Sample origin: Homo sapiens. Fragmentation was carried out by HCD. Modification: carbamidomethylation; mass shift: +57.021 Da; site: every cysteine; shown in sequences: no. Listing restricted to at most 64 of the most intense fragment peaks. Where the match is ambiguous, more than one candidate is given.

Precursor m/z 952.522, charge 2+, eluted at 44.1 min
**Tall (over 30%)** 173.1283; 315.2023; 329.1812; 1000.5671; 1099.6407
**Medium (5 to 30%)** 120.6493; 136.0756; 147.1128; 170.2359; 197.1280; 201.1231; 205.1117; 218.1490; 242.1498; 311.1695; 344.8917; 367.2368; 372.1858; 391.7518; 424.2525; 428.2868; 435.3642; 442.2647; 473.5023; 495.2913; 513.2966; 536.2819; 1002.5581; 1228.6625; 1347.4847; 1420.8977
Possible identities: {"SLQIAYEVPTSTSVLPAK": "very high"}
PTMs: none | Elemental formula: C86H142N20O28 | Calculated monoisotopic mass: 1903.0302 Da | Backbone bonds with an ion: 9 of 17 | Protein: Ectonucleoside triphosphate diphosphohydrolase 7 (ENTPD7, Q9NQZ7) | Stretches of unproven order: S1-L2, A5-E7, P9-V14
Interpreted peaks: 136.0756: imm(Y), 147.1128: y1, 173.1283: a2, 197.1280: internal-VP, 201.1231: b2, 218.1490: y2, 242.1498: internal-LQ, 311.1695: b3-H2O, 315.2023: y3, 329.1812: b3, 424.2525: b4-H2O, 428.2868: y4, 442.2647: b4, 495.2913: b5-H2O, 1000.5671: y10, 1099.6407: y11